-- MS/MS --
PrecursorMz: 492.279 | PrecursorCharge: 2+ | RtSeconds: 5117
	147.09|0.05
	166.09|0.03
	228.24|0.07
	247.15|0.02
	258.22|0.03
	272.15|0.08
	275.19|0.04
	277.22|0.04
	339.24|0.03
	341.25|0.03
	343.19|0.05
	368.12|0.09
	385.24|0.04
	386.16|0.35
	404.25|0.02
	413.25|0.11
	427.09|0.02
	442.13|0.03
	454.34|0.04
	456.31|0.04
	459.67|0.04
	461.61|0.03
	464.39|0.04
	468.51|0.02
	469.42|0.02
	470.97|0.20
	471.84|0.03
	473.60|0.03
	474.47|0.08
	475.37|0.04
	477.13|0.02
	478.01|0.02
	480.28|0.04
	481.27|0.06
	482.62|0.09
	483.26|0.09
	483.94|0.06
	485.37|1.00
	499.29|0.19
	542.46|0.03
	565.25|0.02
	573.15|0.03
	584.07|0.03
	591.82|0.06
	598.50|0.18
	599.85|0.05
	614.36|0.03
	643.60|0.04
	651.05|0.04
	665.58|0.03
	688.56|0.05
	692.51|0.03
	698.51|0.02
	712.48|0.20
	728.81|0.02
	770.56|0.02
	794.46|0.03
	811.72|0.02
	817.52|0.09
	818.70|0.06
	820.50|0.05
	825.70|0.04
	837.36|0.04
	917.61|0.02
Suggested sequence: (+43.01)-DLNIPIQK (likely, 80%)
Annotated peaks:
147.09,y1
258.22,y2-NH3
272.15,b2
275.19,y2
368.12,b3-H2O
386.16,b3
413.25,y7^2+
481.27,b4-H2O
483.26,precursor-H2O^2+
485.37,y4
499.29,b4
598.50,y5
712.48,y6
820.50,b7-NH3

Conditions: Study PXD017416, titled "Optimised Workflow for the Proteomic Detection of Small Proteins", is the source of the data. Species of origin: Bacillus subtilis subsp. subtilis str. 168. Conditions of this sample: strain: 168 trp+; material: cells; extract: Lys-C digest; method: LTQ Orbitrap Elite, CID. Fragmentation was carried out by CID. Fragments were measured at unit resolution, so match them within 0.5 m/z.